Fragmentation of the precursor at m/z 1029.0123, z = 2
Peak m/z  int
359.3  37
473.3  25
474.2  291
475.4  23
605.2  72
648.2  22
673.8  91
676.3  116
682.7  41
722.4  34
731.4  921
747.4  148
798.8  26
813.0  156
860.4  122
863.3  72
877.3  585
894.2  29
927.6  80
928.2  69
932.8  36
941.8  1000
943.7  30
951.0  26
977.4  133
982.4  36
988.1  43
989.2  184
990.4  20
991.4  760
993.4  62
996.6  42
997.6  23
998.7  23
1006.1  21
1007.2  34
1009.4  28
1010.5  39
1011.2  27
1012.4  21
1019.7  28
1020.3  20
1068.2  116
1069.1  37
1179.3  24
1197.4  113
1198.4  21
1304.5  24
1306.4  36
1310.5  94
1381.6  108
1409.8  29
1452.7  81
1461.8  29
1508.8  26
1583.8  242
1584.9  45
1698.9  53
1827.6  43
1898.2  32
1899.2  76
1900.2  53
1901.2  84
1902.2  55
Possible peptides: {"(tmt)-EDMAALEK(tmt)DYEEVG": "99%"}
PTMs: a TMT 6/10/11-plex tag on the N-terminus and a TMT 6/10/11-plex tag on K8 | Precursor neutral mass: 2056.010 Da | Termini: one end was not made by the enzyme
Fragment ions: 1197.4 y8 | 1310.5 y9 | 1381.6 y10 | 1452.7 y11 | 1583.8 y12 | 1698.9 y13 | 359.3 b1 | 474.2 b2 | 605.2 b3 | 676.3 b4 | 747.4 b5 | 860.4 b6 | 989.2 b7 | 673.8 b8++ | 1461.8 b9 | 731.4 b9++ | 813.0 b10++ | 877.3 b11++ | 941.8 b12++ | 991.4 b13++ | 648.2 a4 | 1198.4 y8 M+1 | 1584.9 y12 M+1

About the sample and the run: The sample comes from Homo sapiens. The protease used was trypsin. Fragment spectra were generated by CID and measured on Orbitrap Fusion. Expect fragment mass errors of up to 0.5 m/z.